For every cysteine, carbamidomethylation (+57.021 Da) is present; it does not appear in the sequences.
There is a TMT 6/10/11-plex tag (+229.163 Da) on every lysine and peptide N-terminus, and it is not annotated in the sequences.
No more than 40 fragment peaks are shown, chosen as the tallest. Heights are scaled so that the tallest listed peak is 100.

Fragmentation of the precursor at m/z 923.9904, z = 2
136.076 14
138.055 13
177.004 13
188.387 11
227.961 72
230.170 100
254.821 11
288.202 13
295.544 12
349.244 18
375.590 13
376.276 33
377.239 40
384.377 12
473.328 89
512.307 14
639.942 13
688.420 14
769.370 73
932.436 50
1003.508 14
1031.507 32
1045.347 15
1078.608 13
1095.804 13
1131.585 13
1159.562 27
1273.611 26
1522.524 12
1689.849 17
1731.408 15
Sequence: FYNDYVQNTPK (0.99)
PTMs: only the fixed ones
Mass error: -0.2 ppm
Precursor neutral mass: 1845.966 Da
Assignments: y1 (376.276) | y2 (473.328) | y4 (688.420) | y7 (1078.608) | b1 (377.239) | b4 (769.370) | b5 (932.436) | b6 (1031.507) | b7 (1159.562) | b8 (1273.611) | a1 (349.244) | a2 (512.307) | a6 (1003.508) | Imm-Y (136.076) | intact tag (230.170)

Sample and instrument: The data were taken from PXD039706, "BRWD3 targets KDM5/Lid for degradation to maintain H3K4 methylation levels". Biological source: Drosophila melanogaster. Conditions of this sample: material: embryos; time: 18-24 h after egg laying; extract: anti-HA immunoprecipitation; mixed conditions: BRWD3-HA IP and Oregon-R control IP, 3 replicates each. Protease used: trypsin. Tandem mass spectra were obtained on Orbitrap Fusion by means of HCD fragmentation.